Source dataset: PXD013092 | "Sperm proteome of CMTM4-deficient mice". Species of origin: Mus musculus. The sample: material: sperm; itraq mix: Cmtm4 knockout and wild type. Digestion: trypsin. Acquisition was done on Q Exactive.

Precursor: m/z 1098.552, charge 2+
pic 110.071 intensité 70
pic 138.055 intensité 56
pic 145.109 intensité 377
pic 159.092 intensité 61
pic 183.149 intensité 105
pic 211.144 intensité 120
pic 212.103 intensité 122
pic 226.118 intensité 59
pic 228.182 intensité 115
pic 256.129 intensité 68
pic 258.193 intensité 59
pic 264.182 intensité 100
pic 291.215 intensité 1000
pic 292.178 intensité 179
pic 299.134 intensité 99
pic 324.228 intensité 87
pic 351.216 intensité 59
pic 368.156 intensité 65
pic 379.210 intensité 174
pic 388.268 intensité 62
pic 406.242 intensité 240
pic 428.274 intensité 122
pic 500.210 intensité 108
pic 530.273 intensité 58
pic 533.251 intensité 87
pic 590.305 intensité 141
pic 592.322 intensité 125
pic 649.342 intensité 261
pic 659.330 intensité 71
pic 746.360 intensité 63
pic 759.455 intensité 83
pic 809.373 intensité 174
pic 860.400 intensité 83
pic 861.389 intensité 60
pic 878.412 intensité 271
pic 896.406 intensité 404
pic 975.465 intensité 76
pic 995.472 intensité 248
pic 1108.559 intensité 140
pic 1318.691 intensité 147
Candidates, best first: {"[iTRAQ4plex]-FSPNSSNPIIVSC[Carbamidomethyl]GWDK[iTRAQ4plex]": "99%"}
Mods: an iTRAQ 4-plex tag on the N-terminus, carbamidomethylation on C13 and an iTRAQ 4-plex tag on K17
Chemical formula: C92[13C]6H150N24[15N]2O29S
Calculated mass: 2195.0925 Da
Explained intensity: 85%
Bond coverage: 13 of 16
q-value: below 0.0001
Protein: Small ribosomal subunit protein RACK1 (Rack1, P68040)
Protein positions: 156-172
Measured neutral mass: 2195.089 Da
Residues the ladder does not order: P3-N4, S5-N7
Explained peaks: 145.109 intact tag, 159.092 immonium W, 183.149 int(PI-CO), 211.144 int(PI), 212.103 int(PN), 264.182 a1, 291.215 y1, 292.178 b1, 299.134 int(SPN), 324.228 int(PII), 351.216 a2, 379.210 b2, 406.242 y2, 500.210 int(PNSSN), 590.305 b4, 592.322 y3, 649.342 y4, 659.330 b5-H2O, 746.360 b6-H2O, 809.373 y5, 860.400 b7-H2O, 861.389 b7-NH3, 878.412 b7, 896.406 y6, 975.465 b8, 995.472 y7, 1108.559 y8, 1318.691 y10